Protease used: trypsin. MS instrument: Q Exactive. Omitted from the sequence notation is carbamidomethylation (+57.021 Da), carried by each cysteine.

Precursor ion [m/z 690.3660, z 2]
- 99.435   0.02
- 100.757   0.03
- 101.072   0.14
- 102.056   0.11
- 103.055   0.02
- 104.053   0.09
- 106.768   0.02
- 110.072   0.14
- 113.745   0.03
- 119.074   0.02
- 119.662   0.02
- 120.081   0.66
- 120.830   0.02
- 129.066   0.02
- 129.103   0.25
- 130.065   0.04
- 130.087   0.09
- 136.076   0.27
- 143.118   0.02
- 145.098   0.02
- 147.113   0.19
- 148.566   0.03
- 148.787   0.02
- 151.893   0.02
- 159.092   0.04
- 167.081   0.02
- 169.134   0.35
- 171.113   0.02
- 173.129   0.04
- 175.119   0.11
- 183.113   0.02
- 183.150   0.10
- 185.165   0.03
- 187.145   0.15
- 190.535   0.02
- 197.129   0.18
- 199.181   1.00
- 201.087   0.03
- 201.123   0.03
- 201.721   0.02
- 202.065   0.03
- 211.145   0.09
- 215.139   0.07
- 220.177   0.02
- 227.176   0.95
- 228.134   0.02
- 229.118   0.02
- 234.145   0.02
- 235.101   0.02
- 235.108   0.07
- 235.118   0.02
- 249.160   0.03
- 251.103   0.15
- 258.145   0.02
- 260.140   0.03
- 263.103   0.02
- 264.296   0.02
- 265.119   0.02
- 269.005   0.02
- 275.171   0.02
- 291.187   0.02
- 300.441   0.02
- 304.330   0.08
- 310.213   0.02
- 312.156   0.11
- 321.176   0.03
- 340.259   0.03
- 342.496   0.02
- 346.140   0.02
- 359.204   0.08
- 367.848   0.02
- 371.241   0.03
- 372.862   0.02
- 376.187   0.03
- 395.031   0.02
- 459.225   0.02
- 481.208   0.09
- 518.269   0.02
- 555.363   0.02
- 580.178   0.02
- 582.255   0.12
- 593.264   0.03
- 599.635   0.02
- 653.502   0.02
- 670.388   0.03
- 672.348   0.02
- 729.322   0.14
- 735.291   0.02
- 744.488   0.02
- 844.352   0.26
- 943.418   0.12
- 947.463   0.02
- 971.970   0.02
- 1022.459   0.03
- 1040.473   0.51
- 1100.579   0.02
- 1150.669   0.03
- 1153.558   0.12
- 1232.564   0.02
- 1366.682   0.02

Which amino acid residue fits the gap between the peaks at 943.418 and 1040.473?
Here the gap is 97.055, a match for proline (P) with its residue mass of 97.053.

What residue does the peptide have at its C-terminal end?
Lysine, symbol K.

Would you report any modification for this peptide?
No.

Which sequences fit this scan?
- IILPVDFTCSSK, 99%

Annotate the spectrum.
147.113 (y1 +K); 234.145 (y2 +S); 321.176 (y3 +S); 481.208 (y4 +C); 582.255 (y5 +T); 729.322 (y6 +F); 844.352 (y7 +D); 943.418 (y8 +V); 1040.473 (y9 +P); 1153.558 (y10 +L); 227.176 (b2 +II); 340.259 (b3 +L); 129.103 (y1-H2O); 130.087 (y1-NH3); 1022.459 (y9-H2O); 199.181 (a2); 169.134 (int PV-CO); 183.150 (int LP-CO); 197.129 (int PV); 211.145 (int LP); 235.108 (int DF-CO); 263.103 (int DF); 310.213 (int LPV); 312.156 (int PVD); 459.225 (int PVDF); 120.081 (imm. F)

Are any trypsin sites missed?
Zero missed sites.

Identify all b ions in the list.
b2 and b3.

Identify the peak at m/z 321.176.
For m/z 321.176, the assignment is y3: the last 3 residues (SSK), charge 1+.

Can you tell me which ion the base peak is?
m/z 199.181 is labelled a2, which refers to the first 2 residues (II), charge 1+, minus CO.